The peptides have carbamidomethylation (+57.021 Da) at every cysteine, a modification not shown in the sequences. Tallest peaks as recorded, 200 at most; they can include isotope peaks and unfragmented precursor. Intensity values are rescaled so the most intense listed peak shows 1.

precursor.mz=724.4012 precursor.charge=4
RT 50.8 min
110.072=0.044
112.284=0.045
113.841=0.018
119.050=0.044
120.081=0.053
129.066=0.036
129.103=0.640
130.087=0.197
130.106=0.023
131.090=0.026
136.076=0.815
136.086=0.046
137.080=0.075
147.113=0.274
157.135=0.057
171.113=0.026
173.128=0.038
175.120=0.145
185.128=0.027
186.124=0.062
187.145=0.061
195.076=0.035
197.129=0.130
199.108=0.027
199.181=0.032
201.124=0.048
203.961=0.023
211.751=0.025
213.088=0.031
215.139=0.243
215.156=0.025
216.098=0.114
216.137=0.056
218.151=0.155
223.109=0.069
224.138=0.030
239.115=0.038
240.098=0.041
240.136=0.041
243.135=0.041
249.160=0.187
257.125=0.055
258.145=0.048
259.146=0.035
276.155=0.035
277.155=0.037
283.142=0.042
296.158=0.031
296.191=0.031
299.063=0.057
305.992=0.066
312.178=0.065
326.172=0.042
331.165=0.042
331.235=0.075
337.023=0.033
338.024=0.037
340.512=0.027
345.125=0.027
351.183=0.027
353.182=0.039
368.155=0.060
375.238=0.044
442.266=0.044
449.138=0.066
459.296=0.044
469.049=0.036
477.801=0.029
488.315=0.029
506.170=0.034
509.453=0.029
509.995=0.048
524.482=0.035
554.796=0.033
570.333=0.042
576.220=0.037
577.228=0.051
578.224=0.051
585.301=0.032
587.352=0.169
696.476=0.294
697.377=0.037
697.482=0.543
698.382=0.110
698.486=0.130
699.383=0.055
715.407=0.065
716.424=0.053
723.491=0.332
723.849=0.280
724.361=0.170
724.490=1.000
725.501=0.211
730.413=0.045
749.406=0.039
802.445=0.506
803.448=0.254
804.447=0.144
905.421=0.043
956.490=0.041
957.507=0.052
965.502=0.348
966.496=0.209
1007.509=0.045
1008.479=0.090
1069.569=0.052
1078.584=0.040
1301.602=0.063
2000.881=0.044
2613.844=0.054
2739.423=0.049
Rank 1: SKDFKNHVIKYLETLLYSQQQLAK
Conf.: firm, 99%
Modified residues: none; Mass error: +1.9 ppm; Backbone bonds with an ion: 13 of 23; Organism: Homo sapiens; Order not shown by the fragments: S1-K2, F4-V8, K10-L15
Annotation:
- immonium H, 110.07
- immonium F, 120.08
- y1-H2O, 129.10
- y1-NH3, 130.09
- y1-H2O isotope, 130.11
- y1-NH3 isotope, 131.09
- immonium Y, 136.08
- immonium Y isotope, 137.08
- y1, 147.11
- b2-NH3, 199.11
- y2-NH3, 201.12
- b2, 216.14
- y2, 218.15
- b3, 331.17
- y3, 331.24
- y4-NH3, 442.27
- y4, 459.30
- y5-NH3, 570.33
- y5, 587.35
- b17³⁺, 698.38
- y6, 715.41
- y7, 802.45
- y7 isotope, 803.45
- y7 2nd isotope, 804.45
- b8, 956.49
- y8, 965.50
- y8 isotope, 966.50
- b9, 1069.57
- y9, 1078.58

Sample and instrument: Taxon: Homo sapiens. For digestion, trypsin was used. Precursors were fragmented using HCD.